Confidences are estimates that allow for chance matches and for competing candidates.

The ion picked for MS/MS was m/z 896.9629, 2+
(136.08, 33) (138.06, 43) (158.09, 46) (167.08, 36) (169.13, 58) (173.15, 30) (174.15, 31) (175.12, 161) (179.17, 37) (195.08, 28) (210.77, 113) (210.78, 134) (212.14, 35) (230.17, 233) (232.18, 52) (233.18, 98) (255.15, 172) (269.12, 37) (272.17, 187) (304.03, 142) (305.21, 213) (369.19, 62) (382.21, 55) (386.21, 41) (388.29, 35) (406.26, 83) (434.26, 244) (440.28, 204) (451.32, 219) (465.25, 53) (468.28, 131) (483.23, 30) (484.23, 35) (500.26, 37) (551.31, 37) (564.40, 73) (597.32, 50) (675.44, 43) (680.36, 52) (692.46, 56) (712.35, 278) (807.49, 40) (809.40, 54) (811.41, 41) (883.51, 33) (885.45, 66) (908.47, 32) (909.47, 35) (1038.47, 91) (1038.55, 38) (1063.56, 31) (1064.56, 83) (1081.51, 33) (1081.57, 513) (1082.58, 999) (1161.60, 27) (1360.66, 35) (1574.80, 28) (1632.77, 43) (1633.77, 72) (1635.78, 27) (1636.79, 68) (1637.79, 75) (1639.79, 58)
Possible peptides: {"(+304.21)-EYDPVGQTVNNPR": "99%"}
Modifications: a TMTpro tag on the N-terminus
Chemical formula: C71[13C]7H122N20[15N]2O26
Error: +2.0 ppm
Protein: Exportin-2 (Cse1l, A0ABK0L107)
Organism: Rattus norvegicus
Measured neutral mass: 1791.911 Da
Assignments:
(136.08, 33)(Y immonium) (138.06, 43)(n/a) (158.09, 46)(y1-NH3) (167.08, 36)(n/a) (169.13, 58)(n/a) (173.15, 30)(n/a) (174.15, 31)(n/a) (175.12, 161)(y1) (179.17, 37)(n/a) (195.08, 28)(n/a) (210.77, 113)(n/a) (210.78, 134)(n/a) (212.14, 35)(n/a) (230.17, 233)(n/a) (232.18, 52)(n/a) (233.18, 98)(n/a) (255.15, 172)(y2-NH3) (269.12, 37)(n/a) (272.17, 187)(y2) (304.03, 142)(n/a) (305.21, 213)(cleaved tag) (369.19, 62)(y3-NH3) (382.21, 55)(int PVGQ) (386.21, 41)(y3) (388.29, 35)(n/a) (406.26, 83)(a1) (434.26, 244)(b1) (440.28, 204)(n/a) (451.32, 219)(n/a) (465.25, 53)(n/a) (468.28, 131)(n/a) (483.23, 30)(y4-NH3) (484.23, 35)(n/a) (500.26, 37)(y4) (551.31, 37)(n/a) (564.40, 73)(n/a) (597.32, 50)(b2) (675.44, 43)(n/a) (680.36, 52)(n/a) (692.46, 56)(n/a) (712.35, 278)(b3) (807.49, 40)(n/a) (809.40, 54)(b4) (811.41, 41)(y7-NH3) (883.51, 33)(n/a) (885.45, 66)(y8) (908.47, 32)(b5) (909.47, 35)(b5 isotope) (1038.47, 91)(n/a) (1038.55, 38)(n/a) (1063.56, 31)(y10-H2O) (1064.56, 83)(y10-NH3) (1081.51, 33)(n/a) (1081.57, 513)(y10) (1082.58, 999)(n/a) (1161.60, 27)(n/a) (1360.66, 35)(n/a) (1574.80, 28)(n/a) (1632.77, 43)(n/a) (1633.77, 72)(n/a) (1635.78, 27)(n/a) (1636.79, 68)(n/a) (1637.79, 75)(n/a) (1639.79, 58)(n/a)

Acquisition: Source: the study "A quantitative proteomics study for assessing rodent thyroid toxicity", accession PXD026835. Source species: Rattus norvegicus. Experimental condition: strain: Wistar (RjHan:WI), male; material: liver; fraction: 2. enzyme=trypsin. MS2 spectra: HCD, acquired on Q Exactive HF.